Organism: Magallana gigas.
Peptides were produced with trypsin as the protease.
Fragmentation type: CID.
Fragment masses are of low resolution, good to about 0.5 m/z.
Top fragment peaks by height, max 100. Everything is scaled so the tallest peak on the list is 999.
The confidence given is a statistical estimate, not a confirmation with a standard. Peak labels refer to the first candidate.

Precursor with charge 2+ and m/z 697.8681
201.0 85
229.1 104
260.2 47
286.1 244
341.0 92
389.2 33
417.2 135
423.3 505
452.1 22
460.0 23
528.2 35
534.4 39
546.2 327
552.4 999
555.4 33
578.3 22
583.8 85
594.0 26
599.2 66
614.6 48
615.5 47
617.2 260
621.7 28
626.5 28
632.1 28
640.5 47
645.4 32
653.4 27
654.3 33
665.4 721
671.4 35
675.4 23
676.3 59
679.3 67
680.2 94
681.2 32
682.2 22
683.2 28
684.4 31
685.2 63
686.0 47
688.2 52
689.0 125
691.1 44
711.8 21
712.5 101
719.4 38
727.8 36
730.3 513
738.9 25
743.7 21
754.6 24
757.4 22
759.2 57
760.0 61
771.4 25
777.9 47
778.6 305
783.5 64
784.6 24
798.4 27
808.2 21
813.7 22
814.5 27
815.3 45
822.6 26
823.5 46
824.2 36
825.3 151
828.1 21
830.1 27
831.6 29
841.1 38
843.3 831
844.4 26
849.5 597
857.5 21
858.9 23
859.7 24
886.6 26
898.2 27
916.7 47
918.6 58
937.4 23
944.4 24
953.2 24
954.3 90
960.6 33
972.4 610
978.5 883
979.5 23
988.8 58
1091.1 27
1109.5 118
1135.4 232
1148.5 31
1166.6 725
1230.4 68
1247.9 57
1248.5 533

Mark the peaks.
y2+ at 260.2 | y3+ at 423.3 | y4+ at 552.4 | y5+ at 665.4 | y6+ at 778.6 | y7+ at 849.5 | y8+ at 978.5 | y9+ at 1109.5 | y10+ at 1166.6 | y10++ at 583.8 | b2+ at 229.1 | b3+ at 286.1 | b4+ at 417.2 | b5+ at 546.2 | b6+ at 617.2 | b7+ at 730.3 | b8+ at 843.3 | b9+ at 972.4 | b10+ at 1135.4 | b11+ at 1248.5 | y4-H2O+ at 534.4 | y7-H2O+ at 831.6 | y8-H2O+ at 960.6 | y10-H2O+ at 1148.5 | b5-H2O+ at 528.2 | b6-H2O+ at 599.2 | b7-H2O+ at 712.5 | b8-H2O+ at 825.3 | b9-H2O+ at 954.3 | a2+ at 201.0 | a4+ at 389.2 | p-H2O++ at 689.0 | b8+ M+1 at 844.4 | y8+ M+1 at 979.5

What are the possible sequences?
DLGMEALLEYLK (99%)

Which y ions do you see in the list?
y2, y3, y4, y5, y6, y7, y8, y9 and y10.

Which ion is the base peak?
The ion observed at m/z 552.4 is y4+. It represents the last 4 residues (EYLK), charge 1+.

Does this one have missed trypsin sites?
There are none.

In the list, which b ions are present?
b2, b3, b4, b5, b6, b7, b8, b9, b10 and b11.